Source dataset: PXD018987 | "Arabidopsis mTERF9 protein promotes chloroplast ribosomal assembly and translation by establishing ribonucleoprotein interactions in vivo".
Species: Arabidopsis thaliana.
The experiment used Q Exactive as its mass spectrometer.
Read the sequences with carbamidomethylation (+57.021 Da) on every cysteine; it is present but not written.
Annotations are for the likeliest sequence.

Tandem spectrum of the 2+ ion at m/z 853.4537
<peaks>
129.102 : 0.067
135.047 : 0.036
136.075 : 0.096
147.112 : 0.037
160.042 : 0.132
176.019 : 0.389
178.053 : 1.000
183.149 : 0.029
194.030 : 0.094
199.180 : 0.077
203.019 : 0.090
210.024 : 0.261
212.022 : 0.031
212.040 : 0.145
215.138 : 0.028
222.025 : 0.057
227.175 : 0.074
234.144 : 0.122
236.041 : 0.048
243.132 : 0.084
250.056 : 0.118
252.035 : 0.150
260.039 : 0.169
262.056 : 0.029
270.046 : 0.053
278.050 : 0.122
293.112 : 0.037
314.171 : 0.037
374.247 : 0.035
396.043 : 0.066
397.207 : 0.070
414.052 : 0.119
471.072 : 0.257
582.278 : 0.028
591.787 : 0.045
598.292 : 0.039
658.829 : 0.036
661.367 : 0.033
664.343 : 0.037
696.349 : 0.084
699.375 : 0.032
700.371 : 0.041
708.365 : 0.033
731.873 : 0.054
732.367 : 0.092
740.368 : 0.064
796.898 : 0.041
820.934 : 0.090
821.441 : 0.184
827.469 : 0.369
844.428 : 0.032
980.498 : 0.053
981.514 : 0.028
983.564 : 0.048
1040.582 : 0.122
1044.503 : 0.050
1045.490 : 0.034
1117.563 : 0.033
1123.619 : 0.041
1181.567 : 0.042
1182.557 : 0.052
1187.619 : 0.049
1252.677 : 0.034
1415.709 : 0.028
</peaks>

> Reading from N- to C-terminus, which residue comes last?
That is lysine (K).

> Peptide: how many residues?
Its length is 15 residues.

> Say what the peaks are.
ion	m/z
y7	827.47
parent-CH4SO++	821.44
y10	1040.58
immonium Y	136.08
a2	199.18
b2	227.18
y1-H2O	129.10
y13++	740.37
y11	1187.62
y9	983.56
y14++	796.90
y11-CH4SO	1123.62
y1	147.11
y12++	658.83
y3	374.25
y13-CH4SO++	708.37
parent-H2O++	844.43
y13-CH4SO	1415.71

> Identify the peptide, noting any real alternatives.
{"ILYEM(+15.99)GGVPENIARK": "firm"}

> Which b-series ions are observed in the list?
b2.

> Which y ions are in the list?
y1, y3, y7, y9, y10, y11, y12, y13 and y14.

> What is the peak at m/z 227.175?
The ion b2 accounts for m/z 227.175: the first 2 residues (IL), charge 1+.